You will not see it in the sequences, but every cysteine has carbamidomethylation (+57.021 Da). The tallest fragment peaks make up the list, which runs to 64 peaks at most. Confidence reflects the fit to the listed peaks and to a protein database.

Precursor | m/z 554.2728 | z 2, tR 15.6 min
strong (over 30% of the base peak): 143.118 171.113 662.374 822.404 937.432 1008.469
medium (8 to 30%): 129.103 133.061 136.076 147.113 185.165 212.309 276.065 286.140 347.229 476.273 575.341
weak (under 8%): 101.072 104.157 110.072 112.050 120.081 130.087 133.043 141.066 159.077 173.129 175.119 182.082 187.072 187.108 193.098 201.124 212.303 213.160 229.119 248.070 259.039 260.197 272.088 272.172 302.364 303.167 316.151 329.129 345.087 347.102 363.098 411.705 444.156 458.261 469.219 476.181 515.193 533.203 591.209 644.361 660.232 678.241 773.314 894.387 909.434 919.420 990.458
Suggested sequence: VADCSVESLK 0.99
PTMs: only the fixed ones
Chemical formula: C45H78N12O18S
Monoisotopic mass: 1106.5278 Da
Mass error: +3.0 ppm
Backbone bonds with an ion: 9 of 9
Observed mass: 1106.531 Da
Assignments:
m/z 937.432: y8
m/z 143.118: a2
m/z 171.113: b2
m/z 1008.469: y9
m/z 662.374: y6
m/z 822.404: y7
m/z 347.229: y3
m/z 476.273: y4
m/z 575.341: y5
m/z 147.113: y1
m/z 286.140: b3
m/z 129.103: y1-H2O
m/z 276.065: internal DC
m/z 411.705: y7²⁺
m/z 133.043: imm. C(cam)
m/z 130.087: y1-NH3
m/z 187.072: internal AD
m/z 260.197: y2
m/z 919.420: y8-H2O
m/z 159.077: internal AD-CO
m/z 458.261: y4-H2O
m/z 347.102: internal ADC
m/z 248.070: internal CS
m/z 201.124: internal SL
m/z 990.458: y9-H2O
m/z 363.098: internal DCS
m/z 345.087: internal DCS-H2O
m/z 469.219: y8²⁺
m/z 316.151: internal SVE
m/z 515.193: b5-H2O
m/z 173.129: internal SL-CO
m/z 533.203: b5
m/z 644.361: y6-H2O
m/z 187.108: internal SV
m/z 476.181: internal CSVE
m/z 229.119: internal VE

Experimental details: The sample comes from Legionella pneumophila. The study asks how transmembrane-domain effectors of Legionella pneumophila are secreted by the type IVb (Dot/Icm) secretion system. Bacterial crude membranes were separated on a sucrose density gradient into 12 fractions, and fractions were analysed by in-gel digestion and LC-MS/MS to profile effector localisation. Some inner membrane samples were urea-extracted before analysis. Proteolytic enzyme: trypsin. The fragmentation method was HCD, and the measurements were made on Q Exactive.